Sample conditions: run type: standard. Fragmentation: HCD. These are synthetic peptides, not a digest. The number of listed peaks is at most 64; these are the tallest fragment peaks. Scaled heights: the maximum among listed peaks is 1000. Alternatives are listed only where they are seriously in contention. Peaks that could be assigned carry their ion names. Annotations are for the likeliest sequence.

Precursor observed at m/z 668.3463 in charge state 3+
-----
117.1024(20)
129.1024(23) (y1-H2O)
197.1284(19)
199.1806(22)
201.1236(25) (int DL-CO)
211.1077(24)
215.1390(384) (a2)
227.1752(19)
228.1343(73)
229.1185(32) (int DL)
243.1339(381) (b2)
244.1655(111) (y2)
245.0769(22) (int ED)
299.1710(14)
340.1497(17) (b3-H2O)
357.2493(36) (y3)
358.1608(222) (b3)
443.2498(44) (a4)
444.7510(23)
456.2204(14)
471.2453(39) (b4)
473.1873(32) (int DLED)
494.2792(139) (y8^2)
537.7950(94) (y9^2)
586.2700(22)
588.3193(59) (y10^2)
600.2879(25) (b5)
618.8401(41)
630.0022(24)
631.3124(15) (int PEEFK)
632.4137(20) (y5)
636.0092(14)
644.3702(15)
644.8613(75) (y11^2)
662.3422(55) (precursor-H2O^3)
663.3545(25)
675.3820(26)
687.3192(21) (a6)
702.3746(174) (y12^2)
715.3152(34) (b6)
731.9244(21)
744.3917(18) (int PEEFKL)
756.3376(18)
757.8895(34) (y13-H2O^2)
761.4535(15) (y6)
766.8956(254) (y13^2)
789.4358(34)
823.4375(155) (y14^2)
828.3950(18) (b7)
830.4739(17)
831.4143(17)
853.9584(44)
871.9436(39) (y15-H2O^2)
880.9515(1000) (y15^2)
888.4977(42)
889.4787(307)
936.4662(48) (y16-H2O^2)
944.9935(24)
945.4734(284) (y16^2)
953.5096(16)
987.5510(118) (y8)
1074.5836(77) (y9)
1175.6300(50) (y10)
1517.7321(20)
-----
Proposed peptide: LEDLEDLTSPEEFKLPK
Probability correct: 99%
Runners-up: -
PTMs: none
Formula: C90H143N19O32
Bond coverage: 13 of 16
Precursor neutral mass: 2002.017 Da